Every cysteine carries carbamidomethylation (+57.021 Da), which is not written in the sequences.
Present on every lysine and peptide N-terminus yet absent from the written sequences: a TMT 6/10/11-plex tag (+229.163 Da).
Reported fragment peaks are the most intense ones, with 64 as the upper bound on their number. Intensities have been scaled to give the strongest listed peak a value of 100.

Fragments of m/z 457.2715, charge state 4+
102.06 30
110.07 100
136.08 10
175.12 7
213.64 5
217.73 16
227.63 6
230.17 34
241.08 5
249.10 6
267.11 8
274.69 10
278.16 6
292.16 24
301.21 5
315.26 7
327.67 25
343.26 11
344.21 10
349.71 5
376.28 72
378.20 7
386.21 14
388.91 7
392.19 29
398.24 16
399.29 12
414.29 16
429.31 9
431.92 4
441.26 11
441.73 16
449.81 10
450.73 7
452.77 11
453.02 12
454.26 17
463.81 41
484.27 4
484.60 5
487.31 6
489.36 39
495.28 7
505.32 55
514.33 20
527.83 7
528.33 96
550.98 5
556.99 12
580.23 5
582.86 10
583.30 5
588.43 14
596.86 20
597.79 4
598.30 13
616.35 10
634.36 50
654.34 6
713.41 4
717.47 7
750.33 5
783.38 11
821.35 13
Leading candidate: LPKEEHEEK (99%)
Calculated mass: 1825.0554 Da | Precursor mass error: +0.8 ppm | Share of listed intensity explained: 62% | Bonds covered: 7 of 8 | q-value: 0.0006 | Order not fixed by the main ion series: P2-K3
Peak identities: 376.28 [y1] | 505.32 [y2] | 634.36 [y3] | 386.21 [y4^2] | 450.73 [y5^2] | 495.28 [y8^3] | 343.26 [b1] | 399.29 [b3^2] | 463.81 [b4^2] | 528.33 [b5^2] | 596.86 [b6^2] | 398.24 [b6^3] | 441.26 [b7^3] | 484.27 [b8^3] | 487.31 [y2-H2O] | 616.35 [y3-H2O] | 441.73 [y5-H2O^2] | 315.26 [a1] | 452.77 [precursor-H2O^4] | 249.10 [EH-H2O internal] | 267.11 [EH internal] | 713.41 [PKEE internal] | 102.06 [immonium E] | 110.07 [immonium H] | 230.17 [cleaved tag] | 453.02 [precursor-H2O^4 M+1] | 484.60 [b8^3 M+1]

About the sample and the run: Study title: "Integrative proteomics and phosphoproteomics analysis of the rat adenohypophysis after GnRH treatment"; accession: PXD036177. The biological source of the sample is Rattus norvegicus. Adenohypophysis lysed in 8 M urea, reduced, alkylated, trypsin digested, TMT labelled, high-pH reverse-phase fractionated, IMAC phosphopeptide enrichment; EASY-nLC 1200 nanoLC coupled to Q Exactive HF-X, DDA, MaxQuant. Cleavage enzyme: trypsin. Spectra were acquired by HCD fragmentation.